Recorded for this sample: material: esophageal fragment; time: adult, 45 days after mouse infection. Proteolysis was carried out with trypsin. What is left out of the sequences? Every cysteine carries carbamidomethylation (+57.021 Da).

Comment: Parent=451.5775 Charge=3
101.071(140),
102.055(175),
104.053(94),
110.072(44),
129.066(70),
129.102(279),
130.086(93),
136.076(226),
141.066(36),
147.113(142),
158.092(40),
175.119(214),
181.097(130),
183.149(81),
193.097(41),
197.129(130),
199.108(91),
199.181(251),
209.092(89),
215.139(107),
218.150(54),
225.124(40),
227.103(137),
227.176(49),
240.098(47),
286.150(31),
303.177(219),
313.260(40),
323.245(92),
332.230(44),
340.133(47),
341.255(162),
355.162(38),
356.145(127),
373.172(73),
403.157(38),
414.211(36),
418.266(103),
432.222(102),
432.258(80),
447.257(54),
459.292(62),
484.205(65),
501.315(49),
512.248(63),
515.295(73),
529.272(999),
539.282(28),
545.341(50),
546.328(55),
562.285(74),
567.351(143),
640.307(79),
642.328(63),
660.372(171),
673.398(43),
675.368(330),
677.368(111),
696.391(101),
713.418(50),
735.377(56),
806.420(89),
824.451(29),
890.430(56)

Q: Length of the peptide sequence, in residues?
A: Residues: 11.

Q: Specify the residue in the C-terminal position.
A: R = arginine.

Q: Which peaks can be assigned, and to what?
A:
ion	m/z
y4	529.272
y2	303.177
y1	175.119
immonium E	102.055
b3	341.255
b5	567.351
immonium Q	101.071
internal PEE	356.145
y3	432.222
b6	696.391
b3-H2O	323.245
y5-NH3	640.307
internal PEEQ	484.205
y4-NH3	512.248
y1-NH3	158.092
a3	313.260
internal EQP	355.162
y3-H2O	414.211
y2-NH3	286.150
b7	824.451

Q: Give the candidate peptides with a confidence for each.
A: KLVPEEQPEQR (99%)
Looks chimeric with: LIIDDKGK [z=2] - y1 147.113, b2 227.176, y3 332.230, y4 447.257, y5 562.285, y6 675.368